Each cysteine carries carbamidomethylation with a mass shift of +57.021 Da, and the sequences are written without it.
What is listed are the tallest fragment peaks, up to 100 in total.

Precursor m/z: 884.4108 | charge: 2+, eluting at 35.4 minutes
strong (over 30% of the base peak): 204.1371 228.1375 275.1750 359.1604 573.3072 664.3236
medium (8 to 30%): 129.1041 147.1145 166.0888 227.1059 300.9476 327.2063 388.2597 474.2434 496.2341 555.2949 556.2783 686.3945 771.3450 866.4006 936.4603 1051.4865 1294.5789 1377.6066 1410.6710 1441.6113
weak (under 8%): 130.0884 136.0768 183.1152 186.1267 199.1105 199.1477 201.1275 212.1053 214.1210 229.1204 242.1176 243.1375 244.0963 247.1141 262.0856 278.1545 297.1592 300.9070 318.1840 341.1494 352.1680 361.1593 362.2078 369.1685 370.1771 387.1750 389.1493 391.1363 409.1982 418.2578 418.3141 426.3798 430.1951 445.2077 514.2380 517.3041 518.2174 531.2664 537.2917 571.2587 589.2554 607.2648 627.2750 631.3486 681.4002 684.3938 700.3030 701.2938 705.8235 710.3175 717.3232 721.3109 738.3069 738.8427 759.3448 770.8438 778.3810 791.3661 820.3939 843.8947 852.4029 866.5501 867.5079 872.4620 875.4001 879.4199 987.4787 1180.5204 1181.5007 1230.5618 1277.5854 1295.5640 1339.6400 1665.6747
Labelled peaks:
147.1145: y1+
204.1371: y2+
275.1750: y3+
388.2597: y4+
517.3041: y5+
631.3486: y6+
778.3810: y7+
936.4603: y9+
1051.4865: y10+
1180.5204: y11+
1294.5789: y12+
1441.6113: y13+
721.3109: y13++
770.8438: y14++
228.1375: b2+
327.2063: b3+
474.2434: b4+
129.1041: y1-H2O+
130.0884: y1-NH3+
186.1267: y2-H2O+
872.4620: y9-CH4SO+
1377.6066: y13-CH4SO+
738.8427: y14-CH4SO++
571.2587: b5-NH3+
700.3030: b6-NH3+
875.4001: precursor-H2O++
361.1593: internal NVM(+15.99)
Best candidate: INVM(+15.99)NEDGTM(+15.99)NELAGK
Estimated confidence: 99%
Next best: nothing close
Modifications: oxidation on M4 and oxidation on M10 | Precursor error: +14.4 ppm | Share of listed intensity explained: 36% | Cleavages seen: 13 of 15 | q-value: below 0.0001 | Observed mass: 1766.807 Da | Residues whose order the peaks leave open: I1-N2, G8-T9

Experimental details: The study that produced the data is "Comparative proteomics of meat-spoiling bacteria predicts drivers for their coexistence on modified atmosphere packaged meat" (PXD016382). Sample details: material: bacterial cells; medium: meat simulation medium; time: exponential growth phase. Proteolysis: trypsin. Note that the data were acquired on Q Exactive HF-X with HCD fragmentation.